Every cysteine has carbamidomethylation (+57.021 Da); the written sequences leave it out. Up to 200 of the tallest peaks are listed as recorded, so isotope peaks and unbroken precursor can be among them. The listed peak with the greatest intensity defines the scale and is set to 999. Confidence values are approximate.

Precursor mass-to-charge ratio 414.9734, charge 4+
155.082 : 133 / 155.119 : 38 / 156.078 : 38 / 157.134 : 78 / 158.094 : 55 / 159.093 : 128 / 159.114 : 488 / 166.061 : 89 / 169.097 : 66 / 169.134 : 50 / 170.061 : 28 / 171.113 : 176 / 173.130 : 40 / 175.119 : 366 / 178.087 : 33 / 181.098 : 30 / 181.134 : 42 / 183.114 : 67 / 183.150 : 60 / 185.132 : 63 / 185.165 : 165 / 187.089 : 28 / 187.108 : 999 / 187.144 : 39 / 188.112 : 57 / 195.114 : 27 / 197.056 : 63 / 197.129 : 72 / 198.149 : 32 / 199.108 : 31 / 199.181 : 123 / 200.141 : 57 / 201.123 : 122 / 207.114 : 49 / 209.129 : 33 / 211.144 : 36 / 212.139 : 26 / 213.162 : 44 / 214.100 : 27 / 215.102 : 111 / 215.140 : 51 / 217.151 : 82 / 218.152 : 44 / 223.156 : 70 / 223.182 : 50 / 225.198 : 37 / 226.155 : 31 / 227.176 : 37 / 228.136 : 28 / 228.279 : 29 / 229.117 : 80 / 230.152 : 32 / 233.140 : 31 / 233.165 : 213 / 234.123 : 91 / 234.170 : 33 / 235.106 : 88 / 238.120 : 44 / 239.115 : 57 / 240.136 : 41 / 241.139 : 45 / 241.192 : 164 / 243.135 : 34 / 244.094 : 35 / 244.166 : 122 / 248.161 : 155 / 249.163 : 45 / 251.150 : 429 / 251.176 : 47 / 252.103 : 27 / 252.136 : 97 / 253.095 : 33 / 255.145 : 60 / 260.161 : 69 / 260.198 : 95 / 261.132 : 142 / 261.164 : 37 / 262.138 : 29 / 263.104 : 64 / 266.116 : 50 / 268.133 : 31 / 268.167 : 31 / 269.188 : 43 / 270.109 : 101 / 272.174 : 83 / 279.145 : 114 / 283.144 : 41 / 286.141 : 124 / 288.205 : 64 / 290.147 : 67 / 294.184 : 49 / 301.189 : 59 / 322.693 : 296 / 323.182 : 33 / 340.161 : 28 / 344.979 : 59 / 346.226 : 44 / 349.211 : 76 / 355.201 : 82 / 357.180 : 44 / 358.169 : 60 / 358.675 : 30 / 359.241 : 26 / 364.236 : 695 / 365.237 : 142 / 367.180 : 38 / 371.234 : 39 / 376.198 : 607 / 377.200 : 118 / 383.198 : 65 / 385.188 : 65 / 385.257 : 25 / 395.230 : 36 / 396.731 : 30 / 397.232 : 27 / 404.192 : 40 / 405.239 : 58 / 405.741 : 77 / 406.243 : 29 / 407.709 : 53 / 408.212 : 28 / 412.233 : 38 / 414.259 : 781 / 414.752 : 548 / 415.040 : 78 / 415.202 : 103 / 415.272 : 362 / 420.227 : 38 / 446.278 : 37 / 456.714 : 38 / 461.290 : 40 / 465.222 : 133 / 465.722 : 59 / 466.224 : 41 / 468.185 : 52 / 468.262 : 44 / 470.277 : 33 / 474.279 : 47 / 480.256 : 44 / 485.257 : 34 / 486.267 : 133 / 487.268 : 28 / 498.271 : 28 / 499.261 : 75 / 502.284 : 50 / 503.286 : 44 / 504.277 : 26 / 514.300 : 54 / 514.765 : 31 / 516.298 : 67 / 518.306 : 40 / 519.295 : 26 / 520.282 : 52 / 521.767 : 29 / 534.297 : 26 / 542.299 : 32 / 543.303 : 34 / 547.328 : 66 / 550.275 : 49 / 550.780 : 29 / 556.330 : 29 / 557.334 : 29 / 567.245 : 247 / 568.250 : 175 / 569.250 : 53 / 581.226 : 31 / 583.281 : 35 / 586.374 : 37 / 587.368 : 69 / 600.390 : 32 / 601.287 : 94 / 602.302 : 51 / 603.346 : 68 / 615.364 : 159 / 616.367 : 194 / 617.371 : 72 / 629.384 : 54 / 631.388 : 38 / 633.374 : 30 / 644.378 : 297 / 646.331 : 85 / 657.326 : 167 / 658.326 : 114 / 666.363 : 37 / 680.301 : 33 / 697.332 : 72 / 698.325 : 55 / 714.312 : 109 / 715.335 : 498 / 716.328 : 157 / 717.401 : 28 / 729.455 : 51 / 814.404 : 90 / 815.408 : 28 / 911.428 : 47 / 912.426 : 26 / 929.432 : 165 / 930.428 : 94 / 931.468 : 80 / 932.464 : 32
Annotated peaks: 248.161 [y2 +TK], 349.211 [y3 +T], 486.267 [y4 +H], 601.287 [y5 +D], 715.335 [y6 +N], 358.169 [y6++], 239.115 [y6+++], 814.404 [y7 +V], 407.709 [y7++], 929.432 [y8 +D], 465.222 [y8++], 521.767 [y9++ +L], 550.275 [y10++ +G], 367.180 [y10+++], 251.150 [b2 +LH], 364.236 [b3 +L], 461.290 [b4 +P], 615.364 [b6 +PG], 230.152 [y2-H2O], 468.262 [y4-H2O], 583.281 [y5-H2O], 697.332 [y6-H2O], 911.428 [y8-H2O], 456.714 [y8-NH3++], 233.140 [b2-H2O], 346.226 [b3-H2O], 520.282 [b10-NH3++], 646.331 [b12-NH3++], 223.156 [a2], 587.368 [a6], 252.136 [internal PPG], 268.167 [internal PGL], 286.141 [internal GLD], 340.161 [internal HTT], 468.185 [internal NDHT], 249.163 [y2 isotope], 365.237 [b3 isotope], 408.212 [y7++ isotope], 465.722 [y8++ isotope], 466.224 [y8++ 2nd isotope], 487.268 [y4 isotope], 550.780 [y10++ isotope], 815.408 [y7 isotope], 912.426 [y8-H2O isotope], 930.428 [y8 isotope]
Peptide: LHLPPGLDVNDHTTK
How sure: almost certain, 99%
Runners-up: none
Precursor mass error: +0.8 ppm
Bonds covered: 12 of 14
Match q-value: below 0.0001
Protein: Venom dipeptidyl peptidase 4 (100270778, A0A8R2R648)
Measured neutral mass: 1655.864 Da

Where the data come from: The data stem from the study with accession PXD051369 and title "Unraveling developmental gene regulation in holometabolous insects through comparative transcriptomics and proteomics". Species sampled: Bombyx mori. Sample conditions: material: whole animal; time: pupa, day 3 post-pupation; stage: pupa. The proteins underwent trypsin digestion. Acquired on Orbitrap Exploris 480 with HCD.